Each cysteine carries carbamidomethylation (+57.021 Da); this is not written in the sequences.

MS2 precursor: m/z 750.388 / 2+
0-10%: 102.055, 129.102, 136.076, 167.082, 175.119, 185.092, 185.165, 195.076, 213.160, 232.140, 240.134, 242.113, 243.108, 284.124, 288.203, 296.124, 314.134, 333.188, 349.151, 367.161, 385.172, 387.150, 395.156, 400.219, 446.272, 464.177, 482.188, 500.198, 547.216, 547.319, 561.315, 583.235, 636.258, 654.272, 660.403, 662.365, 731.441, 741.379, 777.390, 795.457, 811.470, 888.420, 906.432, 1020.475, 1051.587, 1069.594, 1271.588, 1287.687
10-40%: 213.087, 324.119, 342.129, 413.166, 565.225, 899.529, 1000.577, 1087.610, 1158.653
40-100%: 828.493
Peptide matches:
1) [+26.0157]-EGEASTAPALTLTGR (very likely)
Modifications: an acetaldehyde adduct on the N-terminus; Monoisotopic mass: 1498.7627 Da; Matched intensity: 83%; Backbone bonds with an ion: 13 of 14; Stretches of unproven order: E1-G2
Explained peaks: 828.493: y8 | 342.129: b3 | 1087.610: y11 | 413.166: b4 | 1000.577: y10 | 899.529: y9 | 1158.653: y12 | 213.087: b2 | 324.119: b3-H2O | 482.188: b5-H2O | 395.156: b4-H2O | 654.272: b7-H2O | 583.235: b6-H2O | 314.134: a3 | 547.319: y5 | 500.198: b5 | 185.092: a2 | 195.076: b2-H2O | 175.119: y1 | 660.403: y6 | 333.188: y3 | 446.272: y4 | 240.134: int(APA) | 232.140: y2 | 741.379: parent-H2O++ | 1287.687: y13 | 731.441: y7 | 102.055: imm E | 811.470: y8-NH3 | 385.172: a4 | 1069.594: y11-H2O

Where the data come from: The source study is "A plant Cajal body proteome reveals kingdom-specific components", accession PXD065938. Derived from Nicotiana benthamiana. Recorded for this sample: material: leaf nuclear fractions and isolated Cajal bodies; extract: fluorescence-activated sorted nuclei and particles, crosslink reversed; method: label-free, Orbitrap Exploris 480, top20 HCD; pooled peak list. enzyme=trypsin. Processing: isotope clusters collapsed and converted to charge 1; other peaks left as measured.